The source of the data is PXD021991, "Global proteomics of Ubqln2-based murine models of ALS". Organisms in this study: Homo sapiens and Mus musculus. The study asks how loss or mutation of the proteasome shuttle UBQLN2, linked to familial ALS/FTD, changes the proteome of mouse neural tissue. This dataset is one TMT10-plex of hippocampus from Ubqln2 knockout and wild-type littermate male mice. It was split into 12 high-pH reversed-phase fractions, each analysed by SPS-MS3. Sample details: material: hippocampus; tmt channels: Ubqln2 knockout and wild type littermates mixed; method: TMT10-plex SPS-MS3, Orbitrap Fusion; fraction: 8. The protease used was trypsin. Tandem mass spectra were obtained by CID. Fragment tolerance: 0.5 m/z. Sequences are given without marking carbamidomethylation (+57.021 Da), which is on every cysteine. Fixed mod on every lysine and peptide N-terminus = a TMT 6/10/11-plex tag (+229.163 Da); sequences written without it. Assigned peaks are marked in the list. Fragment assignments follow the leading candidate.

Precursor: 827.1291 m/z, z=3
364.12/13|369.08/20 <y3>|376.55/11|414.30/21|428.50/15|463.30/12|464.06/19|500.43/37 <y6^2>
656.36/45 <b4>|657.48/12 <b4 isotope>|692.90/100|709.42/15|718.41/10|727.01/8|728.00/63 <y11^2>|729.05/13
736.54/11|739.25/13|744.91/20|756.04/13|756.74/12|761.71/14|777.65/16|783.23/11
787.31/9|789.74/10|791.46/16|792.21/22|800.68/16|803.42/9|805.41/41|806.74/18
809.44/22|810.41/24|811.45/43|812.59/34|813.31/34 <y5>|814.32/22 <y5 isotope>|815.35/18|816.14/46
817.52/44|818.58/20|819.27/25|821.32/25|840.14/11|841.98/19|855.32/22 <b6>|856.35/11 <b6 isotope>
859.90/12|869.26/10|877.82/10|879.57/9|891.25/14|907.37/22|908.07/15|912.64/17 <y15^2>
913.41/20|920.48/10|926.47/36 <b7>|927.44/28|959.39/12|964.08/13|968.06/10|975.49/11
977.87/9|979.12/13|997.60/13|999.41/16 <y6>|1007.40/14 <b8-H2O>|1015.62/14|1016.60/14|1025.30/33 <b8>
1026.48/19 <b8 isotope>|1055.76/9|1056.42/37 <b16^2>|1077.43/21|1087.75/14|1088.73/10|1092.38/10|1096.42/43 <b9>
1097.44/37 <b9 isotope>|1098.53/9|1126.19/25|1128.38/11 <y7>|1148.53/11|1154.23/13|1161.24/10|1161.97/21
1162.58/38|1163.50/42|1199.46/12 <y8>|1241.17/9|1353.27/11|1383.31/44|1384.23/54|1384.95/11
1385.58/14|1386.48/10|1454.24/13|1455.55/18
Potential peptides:
* PSLEAQAVAPSAEWSKPPR - very high
PTMs: only the fixed ones; Formula: C106[13C]8H181N27[15N]2O32; Calculated monoisotopic mass: 2478.3637 Da; Backbone bonds with an ion: 10 of 18; Species: Mus musculus; Neutral mass: 2478.365 Da